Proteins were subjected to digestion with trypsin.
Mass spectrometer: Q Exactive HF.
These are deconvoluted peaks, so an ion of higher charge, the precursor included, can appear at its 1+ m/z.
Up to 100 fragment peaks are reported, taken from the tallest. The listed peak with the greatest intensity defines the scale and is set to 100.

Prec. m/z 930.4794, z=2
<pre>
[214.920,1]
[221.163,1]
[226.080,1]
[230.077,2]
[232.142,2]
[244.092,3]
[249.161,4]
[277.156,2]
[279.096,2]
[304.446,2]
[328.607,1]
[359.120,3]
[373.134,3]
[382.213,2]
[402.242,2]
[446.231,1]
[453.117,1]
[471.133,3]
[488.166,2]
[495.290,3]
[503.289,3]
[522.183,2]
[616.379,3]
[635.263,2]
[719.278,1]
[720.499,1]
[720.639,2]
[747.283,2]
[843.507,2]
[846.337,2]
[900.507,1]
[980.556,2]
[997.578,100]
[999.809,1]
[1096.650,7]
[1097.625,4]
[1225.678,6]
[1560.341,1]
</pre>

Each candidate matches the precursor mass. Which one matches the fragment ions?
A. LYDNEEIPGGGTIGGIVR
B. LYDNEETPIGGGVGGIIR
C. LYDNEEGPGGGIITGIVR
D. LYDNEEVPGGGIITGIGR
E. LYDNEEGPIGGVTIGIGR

D. Match counts for b and y ions: 4 for A, 4 for B, 4 for C, 10 for D and 7 for E.

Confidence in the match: 0.99
Explained peaks: NE-18 internal (226.080), DN internal (230.077), y2 (232.142), NE internal (244.092), a2 (249.161), b2 (277.156), YD internal (279.096), DNE internal (359.120), NEE internal (373.134), y4 (402.242), DNEE internal (488.166), PGGGII internal (495.290), y5 (503.289), YDNE internal (522.183), y6 (616.379), b5 (635.263), b6-17 (747.283), y9 (843.507), b7-17 (846.337), y11-17 (980.556), y11 (997.578), y12 (1096.650), y13 (1225.678)